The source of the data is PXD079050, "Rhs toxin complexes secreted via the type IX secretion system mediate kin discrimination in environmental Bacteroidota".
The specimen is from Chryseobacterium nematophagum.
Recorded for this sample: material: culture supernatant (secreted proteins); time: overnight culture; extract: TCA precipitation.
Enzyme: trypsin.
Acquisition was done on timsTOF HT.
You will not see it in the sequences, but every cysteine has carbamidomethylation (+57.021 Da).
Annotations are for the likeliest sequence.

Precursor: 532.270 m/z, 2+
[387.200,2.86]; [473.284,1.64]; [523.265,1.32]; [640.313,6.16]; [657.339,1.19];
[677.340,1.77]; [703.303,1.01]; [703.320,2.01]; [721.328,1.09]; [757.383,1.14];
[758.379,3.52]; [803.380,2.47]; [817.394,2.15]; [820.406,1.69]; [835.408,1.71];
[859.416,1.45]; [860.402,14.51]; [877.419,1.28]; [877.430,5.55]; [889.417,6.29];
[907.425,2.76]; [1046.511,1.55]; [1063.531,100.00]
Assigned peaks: y3+ +PDR (387.200), y6+ +GGR (657.339), y7+ +Y (820.406), y8+ +G (877.430), b7+ (677.340), b9+ +PD (889.417), y6-NH3+ (640.313), y7-NH3+ (803.380), y8-H2O+ (859.416), y8-NH3+ (860.402), precursor-H2O++ (523.265), precursor+ (1063.531)
Peptide candidates:
* SVGYGGRPDR (0.99)
Modifications: none
Chemical formula: C44H70N16O15
Calculated monoisotopic mass: 1062.5207 Da
Share of listed intensity explained: 88%
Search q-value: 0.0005
Order taken from the database: S1-V2, G5-R7, P8-D9